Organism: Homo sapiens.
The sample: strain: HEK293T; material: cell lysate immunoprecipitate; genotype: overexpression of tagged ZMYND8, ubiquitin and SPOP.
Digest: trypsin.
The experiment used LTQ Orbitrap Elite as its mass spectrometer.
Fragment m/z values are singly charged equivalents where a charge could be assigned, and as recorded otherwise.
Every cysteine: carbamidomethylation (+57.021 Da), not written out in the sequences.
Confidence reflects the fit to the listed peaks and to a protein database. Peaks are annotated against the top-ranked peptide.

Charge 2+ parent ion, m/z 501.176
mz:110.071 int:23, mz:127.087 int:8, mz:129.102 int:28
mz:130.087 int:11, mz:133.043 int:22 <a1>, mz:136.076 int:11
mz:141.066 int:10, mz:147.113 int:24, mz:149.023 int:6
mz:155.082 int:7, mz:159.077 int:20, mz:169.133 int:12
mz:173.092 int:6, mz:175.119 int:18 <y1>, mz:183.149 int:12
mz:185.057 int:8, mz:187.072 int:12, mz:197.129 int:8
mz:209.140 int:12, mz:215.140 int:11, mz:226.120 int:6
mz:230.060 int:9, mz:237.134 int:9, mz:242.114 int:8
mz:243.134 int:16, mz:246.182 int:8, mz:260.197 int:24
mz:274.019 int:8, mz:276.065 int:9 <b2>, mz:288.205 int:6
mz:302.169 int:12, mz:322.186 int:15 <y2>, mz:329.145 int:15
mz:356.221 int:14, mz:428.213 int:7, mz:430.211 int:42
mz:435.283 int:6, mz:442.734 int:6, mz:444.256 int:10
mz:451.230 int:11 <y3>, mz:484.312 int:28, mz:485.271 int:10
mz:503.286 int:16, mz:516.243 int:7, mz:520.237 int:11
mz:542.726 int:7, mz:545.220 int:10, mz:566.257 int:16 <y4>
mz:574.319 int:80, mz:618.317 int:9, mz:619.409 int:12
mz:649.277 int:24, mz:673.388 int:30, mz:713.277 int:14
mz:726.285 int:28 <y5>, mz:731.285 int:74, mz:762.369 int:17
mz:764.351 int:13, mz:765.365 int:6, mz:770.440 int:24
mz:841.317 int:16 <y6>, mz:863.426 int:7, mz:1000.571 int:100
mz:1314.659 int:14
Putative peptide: CDCDEFR - 0.90
PTMs: only the fixed ones; Calculated mass: 1000.3379 Da; Bond coverage: 6 of 6; Order not fixed by the main ion series: none